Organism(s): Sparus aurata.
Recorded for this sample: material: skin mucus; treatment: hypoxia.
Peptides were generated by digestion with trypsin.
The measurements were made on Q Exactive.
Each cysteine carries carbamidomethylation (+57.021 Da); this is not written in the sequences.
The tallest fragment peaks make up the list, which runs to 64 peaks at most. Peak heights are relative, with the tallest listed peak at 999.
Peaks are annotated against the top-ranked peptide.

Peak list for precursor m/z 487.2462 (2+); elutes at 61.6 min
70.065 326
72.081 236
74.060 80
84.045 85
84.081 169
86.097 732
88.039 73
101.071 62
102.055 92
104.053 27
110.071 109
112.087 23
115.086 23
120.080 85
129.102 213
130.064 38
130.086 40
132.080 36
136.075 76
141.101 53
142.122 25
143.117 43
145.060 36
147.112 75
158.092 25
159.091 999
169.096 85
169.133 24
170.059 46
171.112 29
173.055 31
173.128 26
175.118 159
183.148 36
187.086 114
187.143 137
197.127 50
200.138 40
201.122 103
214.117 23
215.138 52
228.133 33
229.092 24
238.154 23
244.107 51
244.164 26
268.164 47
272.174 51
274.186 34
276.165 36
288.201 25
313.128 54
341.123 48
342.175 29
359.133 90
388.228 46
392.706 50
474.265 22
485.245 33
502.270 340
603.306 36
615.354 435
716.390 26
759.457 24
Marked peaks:
y1	175.118
y2	274.186
y3	388.228
y4	502.270
y5	615.354
b2	173.055
b3	359.133
y1-NH3	158.092
y4-NH3	485.245
y6-NH3++	392.706
b3-H2O	341.123
a1	88.039
a2	145.060
int IN-CO	200.138
int NV	214.117
int IN	228.133
int NN	229.092
int GW	244.107
int INN	342.175
Imm-V	72.081
Imm-L/I	86.097
Imm-R-NH3	112.087
Imm-W	159.091
Top candidate: DGWINNVR, 99%
Precursor mass error: +0.1 ppm
Intensity explained: 57%
Backbone bonds with an ion: 6 of 7
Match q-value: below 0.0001
Protein match: Coronin (CORO7, A0A671Y994)
Protein positions: 20-27
Observed mass: 972.478 Da
Residues whose order the peaks leave open: D1-G2